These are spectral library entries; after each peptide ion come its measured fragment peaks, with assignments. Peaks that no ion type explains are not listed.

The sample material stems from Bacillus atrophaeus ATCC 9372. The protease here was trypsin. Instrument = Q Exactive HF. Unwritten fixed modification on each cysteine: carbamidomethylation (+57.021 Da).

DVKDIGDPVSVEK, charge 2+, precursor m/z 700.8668
129.102 100 y1-H2O+
130.086 6 y1-NH3+
147.112 17 y1+
171.113 6 int IG
187.108 17 a2+
215.103 5 b2+
244.129 6 int KD
258.146 12 y2-H2O+
276.156 9 y2+
375.227 5 y3+
458.225 28 b4+
462.254 15 y4+
571.308 7 b5+
593.819 30 y11++
643.350 13 y12++
658.378 45 y6+
691.862 19 prec-H2O++
773.396 6 y7+
830.422 31 y8+
943.509 18 y9+
1040.538 6 y10-H2O+
1058.531 35 y10+
1186.628 7 y11+
Chance of being right: 99%